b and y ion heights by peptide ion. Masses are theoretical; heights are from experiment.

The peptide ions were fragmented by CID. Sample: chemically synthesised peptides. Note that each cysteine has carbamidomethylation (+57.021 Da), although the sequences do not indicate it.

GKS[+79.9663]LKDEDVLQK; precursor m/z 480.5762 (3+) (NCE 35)
147.113	120	y1
186.124	559	b2
194.631	10	y3++
244.166	30	y4++
275.171	160	y2
297.654	200	b5++
301.679	20	y5++
353.122	110	b3
355.168	250	b6++
366.200	30	y6++
388.255	689	y3
419.689	200	b7++
423.714	200	y7++
466.206	60	b4
487.324	579	y4
526.737	300	b9++
544.303	999	y9++
583.279	140	b10++
594.301	130	b5
602.351	679	y5
627.802	599	y10++
647.308	190	b11++
691.850	40	y11++
709.328	40	b6
731.393	330	y6
838.371	20	b7
846.420	500	y7
953.398	40	b8
1052.466	30	b9
1165.550	30	b10

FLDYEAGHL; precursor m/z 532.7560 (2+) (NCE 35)
261.160	260	b2
269.161	20	y2
326.182	50	y3
376.187	170	b3
397.219	120	y4
459.222	20	y8++
467.209	60	b8++
526.262	80	y5
668.293	60	b5
689.325	190	y6
739.330	30	b6
804.352	999	y7
917.436	30	y8

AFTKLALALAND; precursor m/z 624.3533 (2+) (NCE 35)
219.113	20	b2
248.088	220	y2
319.125	370	y3
320.160	70	b3
408.753	10	b8++
432.209	599	y4
448.255	20	b4
465.295	80	b9++
500.813	100	b10++
503.246	470	y5
515.301	80	y10++
557.835	130	b11++
561.340	80	b5
588.835	20	y11++
616.330	170	y6
632.377	270	b6
687.367	70	y7
745.461	769	b7
800.451	50	y8
816.498	999	b8
928.546	30	y9
929.582	989	b9
1000.619	400	b10
1029.594	70	y10

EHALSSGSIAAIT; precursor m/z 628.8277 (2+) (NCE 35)
233.150	96	y2
304.187	38	y3
375.224	58	y4
451.230	58	b4
477.238	173	b10++
488.308	38	y5
512.757	730	b11++
538.262	77	b5
569.299	999	b12++
575.340	38	y6
769.348	38	b8
806.425	38	y9
882.432	96	b9
953.469	230	b10
1024.506	884	b11
1137.590	38	b12

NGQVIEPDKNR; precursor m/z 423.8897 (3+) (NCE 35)
172.072	52	b2
266.646	21	y4++
300.130	114	b3
315.172	94	y5++
379.693	187	y6++
399.199	135	b4
436.235	593	y7++
485.769	999	y8++
512.283	21	b5
548.275	21	b10++
549.799	281	y9++
578.309	125	y10++
629.337	31	y5

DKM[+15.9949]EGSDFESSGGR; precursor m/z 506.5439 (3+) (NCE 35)
175.119	20	y1
232.140	70	y2
244.129	20	b2
289.162	270	y3
296.638	40	y6++
370.172	130	y7++
376.194	260	y4
390.147	110	b7++
391.165	20	b3
427.686	60	y8++
463.226	999	y5
471.202	20	y9++
499.712	20	y10++
520.207	100	b4
528.203	430	b9++
564.234	20	y11++
571.719	270	b10++
577.229	20	b5
592.269	270	y6
615.235	150	b11++
637.751	20	y12++
643.746	20	b12++
664.261	60	b6
672.256	10	b13++
739.337	40	y7
779.288	180	b7
926.356	80	b8
1055.399	30	b9

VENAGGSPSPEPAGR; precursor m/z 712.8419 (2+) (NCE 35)
229.118	10	b2
232.140	20	y2
343.161	50	b3
400.230	260	y4
414.198	50	b4
471.220	30	b5
528.241	30	b6
529.273	20	y5
541.765	10	y12++
598.786	410	y13++
615.273	180	b7
626.326	230	y6
663.308	20	y14++
799.358	60	b9
810.410	999	y8
897.442	140	y9
954.464	140	y10
1011.485	260	y11
1025.453	160	b11
1082.522	60	y12
1193.543	30	b13
1196.565	40	y13
1250.565	20	b14

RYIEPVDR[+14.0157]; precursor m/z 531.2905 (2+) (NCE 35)
189.135	430	y1
304.162	20	y2
320.172	30	b2
433.256	40	b3
500.283	500	y4
562.298	460	b4
629.325	60	y5
659.351	10	b5
742.409	130	y6
758.420	130	b6
873.446	999	b7
905.473	250	y7

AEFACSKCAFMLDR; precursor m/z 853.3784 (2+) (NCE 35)
290.146	49	y2
348.155	97	b3
397.679	24	b7++
403.230	97	y3
419.193	73	b4
456.707	73	y7++
513.213	49	b9++
520.754	49	y8++
534.270	146	y4
564.270	24	y9++
579.223	73	b5
586.747	49	b10++
644.286	244	y10++
652.267	73	b11++
666.255	49	b6
679.804	97	y11++
681.339	244	y5
752.376	317	y6
753.339	999	y12++
766.323	97	b13++
794.350	146	b7
817.860	341	y13++
912.407	560	y7
954.381	146	b8
1025.418	97	b9
1040.502	171	y8
1127.534	390	y9
1172.486	73	b10
1287.564	219	y10
1303.527	73	b11
1358.601	73	y11
1416.611	73	b12
1505.670	24	y12
1531.638	268	b13

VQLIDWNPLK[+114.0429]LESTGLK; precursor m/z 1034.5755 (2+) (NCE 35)
317.218	20	y3
341.218	160	b3
418.266	40	y4
454.302	70	b4
505.298	150	y5
551.827	30	y9++
569.329	110	b5
600.353	40	y10++
634.341	180	y6
657.375	30	y11++
661.367	10	b10++
747.425	480	y7
750.414	60	y12++
755.409	130	b6
782.430	20	b12++
807.928	100	y13++
864.470	210	y14++
869.452	180	b7
876.470	20	b14++
904.981	50	b15++
921.012	470	y15++
961.523	30	b16++
966.504	20	b8
985.041	60	y16++
989.563	170	y8
1079.588	40	b9
1102.647	40	y9
1199.699	999	y10
1313.742	609	y11
1321.726	150	b10
1434.810	50	b11
1499.822	360	y12
1563.853	60	b12
1614.849	440	y13
1650.885	20	b13
1727.933	90	y14
1751.933	20	b14
1841.017	50	y15
1922.038	10	b16